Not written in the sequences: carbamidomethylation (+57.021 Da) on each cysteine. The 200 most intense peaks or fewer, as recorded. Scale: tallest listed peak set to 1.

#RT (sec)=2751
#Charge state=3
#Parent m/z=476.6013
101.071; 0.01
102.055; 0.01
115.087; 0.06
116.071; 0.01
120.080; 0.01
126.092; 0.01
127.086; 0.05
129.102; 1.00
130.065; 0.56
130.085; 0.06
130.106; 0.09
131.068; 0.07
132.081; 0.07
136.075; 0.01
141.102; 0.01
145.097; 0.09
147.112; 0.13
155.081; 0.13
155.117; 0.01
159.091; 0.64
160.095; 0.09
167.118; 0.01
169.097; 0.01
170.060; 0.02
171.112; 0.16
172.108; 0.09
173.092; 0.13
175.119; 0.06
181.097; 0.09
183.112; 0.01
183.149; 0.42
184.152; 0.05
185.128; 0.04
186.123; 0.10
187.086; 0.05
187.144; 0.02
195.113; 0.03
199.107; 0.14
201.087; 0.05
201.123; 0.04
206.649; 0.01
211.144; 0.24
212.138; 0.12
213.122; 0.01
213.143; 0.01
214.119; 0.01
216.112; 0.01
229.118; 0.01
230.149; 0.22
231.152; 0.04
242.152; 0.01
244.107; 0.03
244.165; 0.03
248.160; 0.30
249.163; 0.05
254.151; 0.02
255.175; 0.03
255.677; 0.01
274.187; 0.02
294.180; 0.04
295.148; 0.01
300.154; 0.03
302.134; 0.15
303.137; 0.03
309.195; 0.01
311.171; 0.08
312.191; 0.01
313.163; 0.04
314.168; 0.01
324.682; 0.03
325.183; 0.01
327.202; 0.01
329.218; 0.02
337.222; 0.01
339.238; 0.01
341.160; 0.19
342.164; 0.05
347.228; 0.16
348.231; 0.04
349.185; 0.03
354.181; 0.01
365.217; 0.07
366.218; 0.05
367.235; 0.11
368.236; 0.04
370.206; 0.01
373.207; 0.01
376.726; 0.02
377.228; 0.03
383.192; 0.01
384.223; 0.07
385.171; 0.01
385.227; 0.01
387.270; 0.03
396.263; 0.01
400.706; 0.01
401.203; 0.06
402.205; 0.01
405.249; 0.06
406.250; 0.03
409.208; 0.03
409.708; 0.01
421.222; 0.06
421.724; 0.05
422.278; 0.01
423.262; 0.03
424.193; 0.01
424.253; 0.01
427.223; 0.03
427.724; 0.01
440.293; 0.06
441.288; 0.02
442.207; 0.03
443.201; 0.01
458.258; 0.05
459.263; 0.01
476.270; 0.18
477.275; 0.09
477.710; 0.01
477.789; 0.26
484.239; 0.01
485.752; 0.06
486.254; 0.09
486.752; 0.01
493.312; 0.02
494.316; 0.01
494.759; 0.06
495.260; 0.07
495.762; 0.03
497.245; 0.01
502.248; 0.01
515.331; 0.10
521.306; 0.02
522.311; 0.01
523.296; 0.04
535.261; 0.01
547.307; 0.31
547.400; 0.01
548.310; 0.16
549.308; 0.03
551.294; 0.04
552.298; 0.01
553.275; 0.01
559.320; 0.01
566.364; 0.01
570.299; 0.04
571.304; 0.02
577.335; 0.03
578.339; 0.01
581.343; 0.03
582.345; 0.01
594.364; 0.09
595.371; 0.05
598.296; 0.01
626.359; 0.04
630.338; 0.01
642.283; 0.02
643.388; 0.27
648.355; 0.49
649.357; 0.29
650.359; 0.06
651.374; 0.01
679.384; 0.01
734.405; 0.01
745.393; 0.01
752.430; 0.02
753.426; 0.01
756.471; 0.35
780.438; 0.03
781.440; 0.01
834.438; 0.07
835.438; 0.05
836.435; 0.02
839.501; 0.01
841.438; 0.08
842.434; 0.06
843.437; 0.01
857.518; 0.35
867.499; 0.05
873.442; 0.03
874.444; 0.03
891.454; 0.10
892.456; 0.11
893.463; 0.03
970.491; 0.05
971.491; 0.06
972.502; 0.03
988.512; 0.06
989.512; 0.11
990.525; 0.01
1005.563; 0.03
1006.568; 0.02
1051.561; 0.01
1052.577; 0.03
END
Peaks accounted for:
* 147.11 = y1 +K
* 248.16 = y2 +T
* 347.23 = y3 +V
* 547.31 = y5 +AE
* 648.36 = y6 +T
* 324.68 = y6(2+)
* 834.44 = y7 +W
* 891.45 = y8 +G
* 988.51 = y9 +P
* 494.76 = y9(2+)
* 551.29 = y10(2+) +L
* 230.15 = b2 +TK
* 327.20 = b3 +P
* 594.36 = b6 +LPG
* 780.44 = b7 +W
* 129.10 = y1-18
* 130.09 = y1-17
* 116.07 = y2-17(2+)
* 329.22 = y3-18
* 458.26 = y4-18
* 630.34 = y6-18
* 409.21 = y7-17(2+)
* 873.44 = y8-18
* 970.49 = y9-18
* 485.75 = y9-18(2+)
* 212.14 = b2-18
* 213.12 = b2-17
* 309.20 = b3-18
* 422.28 = b4-18
* 423.26 = b4-17
* 577.34 = b6-17
* 566.36 = a6
* 300.15 = internal-AEV
* 302.13 = internal-TAE
* 339.24 = internal-KPL
* 341.16 = internal-PGW
* 365.22 = internal-PLPG
* 401.20 = internal-TAEV
* 442.21 = internal-PGWT
* 642.28 = internal-PGWTAE
* 102.06 = imm(E)
* 159.09 = imm(W)
* 130.11 = y1-18 iso1
* 160.10 = imm(W) iso1
* 213.14 = b2-18 iso1
* 231.15 = b2 iso1
* 249.16 = y2 iso1
* 303.14 = internal-TAE iso1
* 325.18 = y6(2+) iso1
* 342.16 = internal-PGW iso1
* 348.23 = y3 iso1
* 402.21 = internal-TAEV iso1
* 409.71 = y7-17(2+) iso1
* 459.26 = y4-18 iso1
* 495.26 = y9(2+) iso1
* 495.76 = y9(2+) iso2
* 548.31 = y5 iso1
* 549.31 = y5 iso2
* 578.34 = b6-17 iso1
* 595.37 = b6 iso1
* 649.36 = y6 iso1
* 650.36 = y6 iso2
* 781.44 = b7 iso1
* 835.44 = y7 iso1
* 836.44 = y7 iso2
* 874.44 = y8-18 iso1
* 892.46 = y8 iso1
* 893.46 = y8 iso2
* 971.49 = y9-18 iso1
* 972.50 = y9-18 iso2
Potential peptides:
* TKPLPGWTAEVTK [firm]
Chemical formula: C66H106N16O19
Monoisotopic mass: 1426.7820 Da
Precursor mass error: +0.0 ppm
Share of listed intensity explained: 49%
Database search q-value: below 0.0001

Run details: Organism: Amycolatopsis mediterranei S699. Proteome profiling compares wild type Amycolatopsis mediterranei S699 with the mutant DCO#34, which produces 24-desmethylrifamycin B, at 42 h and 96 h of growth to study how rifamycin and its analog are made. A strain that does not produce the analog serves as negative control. The sample: material: cells. The proteins were cleaved with trypsin. For these measurements the instrument was Q Exactive.